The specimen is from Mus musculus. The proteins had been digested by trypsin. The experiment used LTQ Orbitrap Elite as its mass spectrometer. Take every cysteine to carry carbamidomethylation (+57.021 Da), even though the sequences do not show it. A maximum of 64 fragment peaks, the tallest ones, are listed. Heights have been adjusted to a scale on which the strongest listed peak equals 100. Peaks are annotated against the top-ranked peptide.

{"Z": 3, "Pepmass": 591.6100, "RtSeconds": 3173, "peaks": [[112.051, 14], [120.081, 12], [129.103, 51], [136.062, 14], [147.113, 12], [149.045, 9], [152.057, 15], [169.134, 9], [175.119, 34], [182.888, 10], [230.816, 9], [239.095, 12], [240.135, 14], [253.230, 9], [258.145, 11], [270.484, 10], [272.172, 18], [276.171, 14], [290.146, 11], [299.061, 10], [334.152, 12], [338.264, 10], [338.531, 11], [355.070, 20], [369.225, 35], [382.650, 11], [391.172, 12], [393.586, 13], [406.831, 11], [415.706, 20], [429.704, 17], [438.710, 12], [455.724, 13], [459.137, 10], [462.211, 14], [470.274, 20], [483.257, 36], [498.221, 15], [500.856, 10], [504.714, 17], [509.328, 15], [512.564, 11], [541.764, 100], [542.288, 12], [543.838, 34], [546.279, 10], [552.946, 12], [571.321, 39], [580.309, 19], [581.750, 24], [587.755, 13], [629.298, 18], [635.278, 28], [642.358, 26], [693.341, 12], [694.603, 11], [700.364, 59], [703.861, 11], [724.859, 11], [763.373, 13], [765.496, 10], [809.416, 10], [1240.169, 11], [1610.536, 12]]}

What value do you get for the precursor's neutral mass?
Take the m/z, subtract 1.00728, multiply what remains by 3, and you get 1771.808 Da.

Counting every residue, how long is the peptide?
A total of 15 residues.

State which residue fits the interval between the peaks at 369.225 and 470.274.
Between the peaks lies a gap of 101.049, matching threonine (T), for which the residue mass is 101.048.

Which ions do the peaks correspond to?
175.119 [y(1)], 240.135 [b(2)-18], 258.145 [b(2)], 272.172 [y(2)], 369.225 [y(3)], 438.710 [b(8)-98^2], 470.274 [y(4)], 483.257 [y(9)-98^2], 498.221 [b(4)-18], 571.321 [y(5)], 580.309 [y(11)-98^2], 629.298 [y(11)^2], 700.364 [y(6)]

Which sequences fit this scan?
EKEEPPS(ph)PVETTPPR
How sure: high